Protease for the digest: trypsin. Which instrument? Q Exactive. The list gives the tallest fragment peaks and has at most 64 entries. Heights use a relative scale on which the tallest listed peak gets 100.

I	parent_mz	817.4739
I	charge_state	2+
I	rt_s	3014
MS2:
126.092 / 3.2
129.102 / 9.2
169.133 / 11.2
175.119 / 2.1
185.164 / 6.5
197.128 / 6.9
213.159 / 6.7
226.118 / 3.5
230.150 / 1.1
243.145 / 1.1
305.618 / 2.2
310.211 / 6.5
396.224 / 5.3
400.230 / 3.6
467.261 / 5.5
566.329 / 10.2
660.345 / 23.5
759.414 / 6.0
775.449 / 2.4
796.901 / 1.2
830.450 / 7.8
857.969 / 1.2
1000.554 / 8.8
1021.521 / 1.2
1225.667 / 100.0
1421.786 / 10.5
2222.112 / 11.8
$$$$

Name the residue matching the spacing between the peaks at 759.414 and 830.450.
Gap of 71.036 observed, consistent with residue mass 71.037 for alanine (A).

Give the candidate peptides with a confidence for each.
#1 VLPVPQK(+42.01)AVPYPQR, very high, 99%

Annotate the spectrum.
126.092  imm K(ac)-17
169.133  PV-28 internal
175.119  y1
185.164  a2
197.128  PV internal
213.159  b2
226.118  PQ internal
310.211  b3
396.224  PQK(+42.01) internal
400.230  y3
467.261  PQK(+42.01)A internal
566.329  PQK(+42.01)AV internal
660.345  y5
759.414  y6
830.450  y7
1000.554  y8
1225.667  y10
1421.786  y12

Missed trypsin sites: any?
None were missed.